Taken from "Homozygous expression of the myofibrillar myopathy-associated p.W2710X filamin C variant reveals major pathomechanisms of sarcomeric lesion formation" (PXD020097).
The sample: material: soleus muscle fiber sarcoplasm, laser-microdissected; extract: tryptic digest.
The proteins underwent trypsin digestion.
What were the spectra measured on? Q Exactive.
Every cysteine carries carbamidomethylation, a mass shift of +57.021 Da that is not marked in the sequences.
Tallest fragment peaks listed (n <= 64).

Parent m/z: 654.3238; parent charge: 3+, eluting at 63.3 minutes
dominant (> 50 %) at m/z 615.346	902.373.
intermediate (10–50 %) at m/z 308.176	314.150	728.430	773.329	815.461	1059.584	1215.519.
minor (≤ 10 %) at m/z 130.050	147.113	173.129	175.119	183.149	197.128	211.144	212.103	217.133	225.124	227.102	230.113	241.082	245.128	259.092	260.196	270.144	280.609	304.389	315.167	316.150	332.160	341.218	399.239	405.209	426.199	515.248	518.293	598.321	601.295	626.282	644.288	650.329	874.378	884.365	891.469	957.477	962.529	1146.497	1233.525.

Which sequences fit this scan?
1. KGEAEEEEPFSLPLTER - near certain

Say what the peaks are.
175.12 (y(1)+), 405.21 (y(3)+), 518.29 (y(4)+), 615.35 (y(5)+), 308.18 (y(5)++), 728.43 (y(6)+), 815.46 (y(7)+), 962.53 (y(8)+), 1059.58 (y(9)+), 315.17 (b(3)+), 515.25 (b(5)+), 644.29 (b(6)+), 773.33 (b(7)+), 902.37 (b(8)+), 1146.50 (b(10)+), 1233.53 (b(11)+), 598.32 (y(5)-NH3+), 650.33 (y(11)-H2O++), 626.28 (b(6)-H2O+), 884.37 (b(8)-H2O+), 1215.52 (b(11)-H2O+), 874.38 (a(8)+), 183.15 (int. LP-CO), 211.14 (int. LP), 217.13 (int. PF-CO), 227.10 (int. EP), 241.08 (int. EE-H2O), 245.13 (int. PF), 259.09 (int. EE), 314.15 (int. PFS-H2O), 332.16 (int. PFS)